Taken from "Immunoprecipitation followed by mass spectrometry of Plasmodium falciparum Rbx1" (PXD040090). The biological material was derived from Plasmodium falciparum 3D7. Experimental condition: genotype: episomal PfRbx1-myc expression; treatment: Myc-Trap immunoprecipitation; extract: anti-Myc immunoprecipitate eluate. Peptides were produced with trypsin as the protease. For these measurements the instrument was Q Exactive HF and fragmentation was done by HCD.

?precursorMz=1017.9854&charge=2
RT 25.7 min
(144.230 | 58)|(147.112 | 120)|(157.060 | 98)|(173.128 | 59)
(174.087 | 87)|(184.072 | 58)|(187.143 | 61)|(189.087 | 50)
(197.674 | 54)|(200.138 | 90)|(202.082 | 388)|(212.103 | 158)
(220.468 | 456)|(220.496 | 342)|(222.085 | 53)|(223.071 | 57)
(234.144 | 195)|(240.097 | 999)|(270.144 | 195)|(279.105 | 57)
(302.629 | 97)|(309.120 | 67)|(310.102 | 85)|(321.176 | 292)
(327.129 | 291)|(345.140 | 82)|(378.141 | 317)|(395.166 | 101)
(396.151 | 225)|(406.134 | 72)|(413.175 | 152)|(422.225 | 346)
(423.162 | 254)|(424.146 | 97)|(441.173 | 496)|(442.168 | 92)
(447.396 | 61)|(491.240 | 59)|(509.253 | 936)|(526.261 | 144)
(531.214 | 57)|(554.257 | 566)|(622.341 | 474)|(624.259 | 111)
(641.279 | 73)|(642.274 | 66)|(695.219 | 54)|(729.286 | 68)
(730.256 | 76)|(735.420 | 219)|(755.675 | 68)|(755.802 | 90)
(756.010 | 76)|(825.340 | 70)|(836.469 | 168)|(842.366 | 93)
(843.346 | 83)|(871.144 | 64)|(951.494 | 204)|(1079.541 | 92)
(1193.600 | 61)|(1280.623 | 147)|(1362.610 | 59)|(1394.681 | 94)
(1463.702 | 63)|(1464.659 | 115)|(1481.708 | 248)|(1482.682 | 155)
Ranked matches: {"[Gln->pyro-Glu]-QQSNISNSNQDTLLSTSSK": "99%"}
Mods: cyclisation to pyroglutamate on the N-terminus | Elemental formula: C81H135N25O36 | Backbone bonds with an ion: 17 of 18 | Protein match: Dynamin-like protein (PF3D7_1145400, Q8IHR4) | Protein's organism: Plasmodium falciparum | Precursor neutral mass: 2033.956 Da | Residues whose order the peaks leave open: Q1-Q2
Labelled peaks: y1 at 147.112, internal SN-CO at 174.087, internal SN-H2O at 184.072, internal ST at 189.087, internal SN at 202.082, a2 at 212.103, b2-H2O at 222.085, b2-NH3 at 223.071, y2 at 234.144, b2 at 240.097, b3-H2O at 309.120, b3-NH3 at 310.102, y3 at 321.176, b3 at 327.129, internal QDT at 345.140, a4 at 413.175, y4 at 422.225, b4-H2O at 423.162, b4-NH3 at 424.146, b4 at 441.173, y5-H2O at 491.240, y5 at 509.253, a5 at 526.261, b5 at 554.257, y6 at 622.341, b6-NH3 at 624.259, b6 at 641.279, y7 at 735.420, b8-NH3 at 825.340, y8 at 836.469, b8 at 842.366, y9 at 951.494, y10 at 1079.541, y11 at 1193.600, y12 at 1280.623, y13 at 1394.681, y14-H2O at 1463.702, y14-NH3 at 1464.659, y14 at 1481.708